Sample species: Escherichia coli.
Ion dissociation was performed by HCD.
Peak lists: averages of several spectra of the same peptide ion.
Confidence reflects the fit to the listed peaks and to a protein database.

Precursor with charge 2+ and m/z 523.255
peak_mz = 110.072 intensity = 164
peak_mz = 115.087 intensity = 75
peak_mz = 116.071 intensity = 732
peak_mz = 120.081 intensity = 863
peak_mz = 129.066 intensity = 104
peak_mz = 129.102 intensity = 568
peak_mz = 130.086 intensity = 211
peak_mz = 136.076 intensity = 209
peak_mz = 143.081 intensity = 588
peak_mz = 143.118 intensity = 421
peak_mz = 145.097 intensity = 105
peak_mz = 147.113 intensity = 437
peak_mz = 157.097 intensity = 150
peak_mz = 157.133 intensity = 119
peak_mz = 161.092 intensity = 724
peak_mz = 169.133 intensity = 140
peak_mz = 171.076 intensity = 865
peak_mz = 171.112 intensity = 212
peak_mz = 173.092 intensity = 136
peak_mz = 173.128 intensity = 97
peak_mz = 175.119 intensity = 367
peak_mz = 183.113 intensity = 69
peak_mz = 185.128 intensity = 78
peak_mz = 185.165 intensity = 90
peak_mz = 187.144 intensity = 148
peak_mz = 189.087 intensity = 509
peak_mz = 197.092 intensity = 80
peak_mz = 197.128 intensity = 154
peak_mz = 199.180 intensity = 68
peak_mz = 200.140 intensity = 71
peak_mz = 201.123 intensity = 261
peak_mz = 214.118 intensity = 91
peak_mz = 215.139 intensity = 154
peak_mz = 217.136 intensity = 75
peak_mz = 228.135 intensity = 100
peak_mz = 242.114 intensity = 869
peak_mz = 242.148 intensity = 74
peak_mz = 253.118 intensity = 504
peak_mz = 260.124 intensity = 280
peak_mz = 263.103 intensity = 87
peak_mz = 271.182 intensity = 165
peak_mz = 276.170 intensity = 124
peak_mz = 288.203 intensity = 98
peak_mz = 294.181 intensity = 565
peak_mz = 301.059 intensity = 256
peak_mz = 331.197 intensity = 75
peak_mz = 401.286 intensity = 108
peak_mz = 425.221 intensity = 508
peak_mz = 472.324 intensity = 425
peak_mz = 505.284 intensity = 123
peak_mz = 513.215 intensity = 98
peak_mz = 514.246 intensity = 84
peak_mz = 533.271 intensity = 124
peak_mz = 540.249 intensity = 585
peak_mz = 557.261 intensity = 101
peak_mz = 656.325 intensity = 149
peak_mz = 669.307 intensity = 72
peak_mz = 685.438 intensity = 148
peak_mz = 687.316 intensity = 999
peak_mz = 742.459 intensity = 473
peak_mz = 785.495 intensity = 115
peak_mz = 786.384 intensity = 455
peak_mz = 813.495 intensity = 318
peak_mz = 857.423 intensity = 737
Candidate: STAVFN(+0.98)MFK
Est. probability: 99%
Modified residues: deamidation on N6
Calculated monoisotopic mass: 1044.4950 Da
Matched intensity: 58%
Organism: Escherichia coli
Fragment ions:
peak_mz = 110.072 intensity = 164 id = n/a
peak_mz = 115.087 intensity = 75 id = n/a
peak_mz = 116.071 intensity = 732 id = n/a
peak_mz = 120.081 intensity = 863 id = immonium F
peak_mz = 129.066 intensity = 104 id = n/a
peak_mz = 129.102 intensity = 568 id = y1-H2O
peak_mz = 130.086 intensity = 211 id = y1-NH3
peak_mz = 136.076 intensity = 209 id = n/a
peak_mz = 143.081 intensity = 588 id = n/a
peak_mz = 143.118 intensity = 421 id = int(AV-CO)
peak_mz = 145.097 intensity = 105 id = int(TA-CO)
peak_mz = 147.113 intensity = 437 id = y1
peak_mz = 157.097 intensity = 150 id = n/a
peak_mz = 157.133 intensity = 119 id = n/a
peak_mz = 161.092 intensity = 724 id = a2
peak_mz = 169.133 intensity = 140 id = n/a
peak_mz = 171.076 intensity = 865 id = b2-H2O
peak_mz = 171.112 intensity = 212 id = int(AV)
peak_mz = 173.092 intensity = 136 id = int(TA)
peak_mz = 173.128 intensity = 97 id = n/a
peak_mz = 175.119 intensity = 367 id = n/a
peak_mz = 183.113 intensity = 69 id = n/a
peak_mz = 185.128 intensity = 78 id = n/a
peak_mz = 185.165 intensity = 90 id = n/a
peak_mz = 187.144 intensity = 148 id = n/a
peak_mz = 189.087 intensity = 509 id = b2
peak_mz = 197.092 intensity = 80 id = n/a
peak_mz = 197.128 intensity = 154 id = n/a
peak_mz = 199.180 intensity = 68 id = n/a
peak_mz = 200.140 intensity = 71 id = n/a
peak_mz = 201.123 intensity = 261 id = n/a
peak_mz = 214.118 intensity = 91 id = n/a
peak_mz = 215.139 intensity = 154 id = n/a
peak_mz = 217.136 intensity = 75 id = n/a
peak_mz = 228.135 intensity = 100 id = n/a
peak_mz = 242.114 intensity = 869 id = b3-H2O
peak_mz = 242.148 intensity = 74 id = n/a
peak_mz = 253.118 intensity = 504 id = n/a
peak_mz = 260.124 intensity = 280 id = b3
peak_mz = 263.103 intensity = 87 id = int(FN(+0.98))
peak_mz = 271.182 intensity = 165 id = n/a
peak_mz = 276.170 intensity = 124 id = y2-H2O
peak_mz = 288.203 intensity = 98 id = n/a
peak_mz = 294.181 intensity = 565 id = y2
peak_mz = 301.059 intensity = 256 id = n/a
peak_mz = 331.197 intensity = 75 id = n/a
peak_mz = 401.286 intensity = 108 id = n/a
peak_mz = 425.221 intensity = 508 id = y3
peak_mz = 472.324 intensity = 425 id = n/a
peak_mz = 505.284 intensity = 123 id = n/a
peak_mz = 513.215 intensity = 98 id = n/a
peak_mz = 514.246 intensity = 84 id = prec-H2O(2+)
peak_mz = 533.271 intensity = 124 id = n/a
peak_mz = 540.249 intensity = 585 id = y4
peak_mz = 557.261 intensity = 101 id = n/a
peak_mz = 656.325 intensity = 149 id = n/a
peak_mz = 669.307 intensity = 72 id = n/a
peak_mz = 685.438 intensity = 148 id = n/a
peak_mz = 687.316 intensity = 999 id = y5
peak_mz = 742.459 intensity = 473 id = n/a
peak_mz = 785.495 intensity = 115 id = n/a
peak_mz = 786.384 intensity = 455 id = y6
peak_mz = 813.495 intensity = 318 id = n/a
peak_mz = 857.423 intensity = 737 id = y7